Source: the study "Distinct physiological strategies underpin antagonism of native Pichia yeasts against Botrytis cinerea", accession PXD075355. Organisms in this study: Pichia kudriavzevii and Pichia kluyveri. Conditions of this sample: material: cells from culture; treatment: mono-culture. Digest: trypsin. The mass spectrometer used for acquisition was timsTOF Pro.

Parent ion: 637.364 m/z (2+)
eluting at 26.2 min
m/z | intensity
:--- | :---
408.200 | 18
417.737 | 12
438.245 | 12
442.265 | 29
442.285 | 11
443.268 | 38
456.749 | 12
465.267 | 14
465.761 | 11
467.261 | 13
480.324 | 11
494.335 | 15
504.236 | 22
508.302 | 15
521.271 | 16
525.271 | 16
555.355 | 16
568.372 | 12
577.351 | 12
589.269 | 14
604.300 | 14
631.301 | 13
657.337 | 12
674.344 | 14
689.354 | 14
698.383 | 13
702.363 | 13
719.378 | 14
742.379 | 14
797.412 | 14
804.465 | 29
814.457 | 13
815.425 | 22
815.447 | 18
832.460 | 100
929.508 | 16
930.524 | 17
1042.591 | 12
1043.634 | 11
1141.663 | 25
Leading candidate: YTGNIVALPIVN
Confidence: 0.60
Identified fragments:
| m/z | ion |
|---|---|
| 442.265 | y(4) |
| 555.355 | y(5) |
| 631.301 | b(6)-NH3 |
| 719.378 | b(7) |
| 804.465 | a(8) |
| 814.457 | b(8)-H2O |
| 815.425 | b(8)-NH3 |
| 832.460 | b(8) |
| 929.508 | b(9) |
| 1042.591 | b(10) |
| 1141.663 | b(11) |